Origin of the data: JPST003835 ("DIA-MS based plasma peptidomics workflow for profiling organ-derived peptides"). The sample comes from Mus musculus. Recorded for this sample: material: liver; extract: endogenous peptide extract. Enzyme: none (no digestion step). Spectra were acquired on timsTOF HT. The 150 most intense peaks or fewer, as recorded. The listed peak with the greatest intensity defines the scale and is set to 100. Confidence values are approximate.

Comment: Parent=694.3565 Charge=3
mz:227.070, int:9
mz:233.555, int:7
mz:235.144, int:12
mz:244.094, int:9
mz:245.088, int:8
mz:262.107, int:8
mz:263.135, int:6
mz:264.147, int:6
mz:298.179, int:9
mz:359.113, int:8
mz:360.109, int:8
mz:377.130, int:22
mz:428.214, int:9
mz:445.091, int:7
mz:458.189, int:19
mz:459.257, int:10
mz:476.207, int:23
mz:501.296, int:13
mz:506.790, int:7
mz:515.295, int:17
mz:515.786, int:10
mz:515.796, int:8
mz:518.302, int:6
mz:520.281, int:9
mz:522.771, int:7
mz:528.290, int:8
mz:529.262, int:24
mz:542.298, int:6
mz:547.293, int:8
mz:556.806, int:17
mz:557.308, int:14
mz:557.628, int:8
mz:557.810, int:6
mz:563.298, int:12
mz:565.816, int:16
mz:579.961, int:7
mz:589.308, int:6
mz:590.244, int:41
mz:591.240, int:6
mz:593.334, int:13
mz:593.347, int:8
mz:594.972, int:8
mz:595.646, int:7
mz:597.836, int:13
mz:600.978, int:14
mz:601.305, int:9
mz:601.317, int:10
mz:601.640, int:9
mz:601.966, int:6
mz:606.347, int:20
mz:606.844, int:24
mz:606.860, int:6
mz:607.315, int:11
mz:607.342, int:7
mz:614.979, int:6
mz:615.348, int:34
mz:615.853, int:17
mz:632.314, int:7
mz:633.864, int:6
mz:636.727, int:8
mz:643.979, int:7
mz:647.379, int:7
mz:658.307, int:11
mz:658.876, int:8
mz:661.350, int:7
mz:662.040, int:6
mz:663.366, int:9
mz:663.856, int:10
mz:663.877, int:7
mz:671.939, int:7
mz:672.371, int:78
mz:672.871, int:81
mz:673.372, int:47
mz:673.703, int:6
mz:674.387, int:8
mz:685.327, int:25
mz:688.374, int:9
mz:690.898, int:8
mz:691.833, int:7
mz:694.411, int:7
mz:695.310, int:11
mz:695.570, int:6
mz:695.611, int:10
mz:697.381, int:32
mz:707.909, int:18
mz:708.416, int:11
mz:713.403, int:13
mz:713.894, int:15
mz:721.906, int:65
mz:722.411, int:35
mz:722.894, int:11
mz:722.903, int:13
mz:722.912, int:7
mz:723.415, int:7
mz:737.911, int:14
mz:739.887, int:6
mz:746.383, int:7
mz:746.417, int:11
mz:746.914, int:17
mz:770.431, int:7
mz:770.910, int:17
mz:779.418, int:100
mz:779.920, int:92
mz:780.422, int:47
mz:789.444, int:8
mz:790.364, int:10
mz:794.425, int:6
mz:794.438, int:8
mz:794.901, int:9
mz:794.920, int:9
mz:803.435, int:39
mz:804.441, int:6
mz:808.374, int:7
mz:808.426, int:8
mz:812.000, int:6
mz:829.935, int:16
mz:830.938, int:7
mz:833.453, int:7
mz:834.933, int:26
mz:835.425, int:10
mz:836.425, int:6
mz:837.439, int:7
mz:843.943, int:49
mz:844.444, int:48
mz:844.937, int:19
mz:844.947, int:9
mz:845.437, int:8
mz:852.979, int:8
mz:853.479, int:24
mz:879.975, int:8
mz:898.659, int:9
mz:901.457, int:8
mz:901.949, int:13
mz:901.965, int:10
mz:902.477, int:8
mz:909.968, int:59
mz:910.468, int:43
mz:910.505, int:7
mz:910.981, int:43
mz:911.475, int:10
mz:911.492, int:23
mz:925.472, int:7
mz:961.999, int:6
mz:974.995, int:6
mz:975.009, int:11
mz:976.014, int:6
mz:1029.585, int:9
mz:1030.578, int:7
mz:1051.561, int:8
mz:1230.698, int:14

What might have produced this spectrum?
YVPVTTFKNLQTVNVDEN, 0.99

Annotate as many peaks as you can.
262.11 y2, 377.13 y3, 476.21 y4, 590.24 y5, 790.36 y7, 909.97 y16²⁺, 263.14 b2, 459.26 b4, 661.35 b6, 808.43 b7, 746.42 b13²⁺, 803.44 b14²⁺, 852.98 b15²⁺, 975.01 b17²⁺, 244.09 y2-H2O, 359.11 y3-H2O, 360.11 y3-NH3, 458.19 y4-H2O, 901.46 y16-NH3²⁺, 542.30 b5-H2O, 688.37 b12-NH3²⁺, 737.91 b13-NH3²⁺, 794.44 b14-H2O²⁺, 794.92 b14-NH3²⁺, 901.97 b16-NH3²⁺, 235.14 a2, 298.18 int. PVT, 428.21 int. VNVD, 674.39 int. PVTTFK, 746.91 b13²⁺+i, 910.47 y16²⁺+i

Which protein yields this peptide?
Large ribosomal subunit protein eL31 (Rpl31, P62900), residues 108 to 125.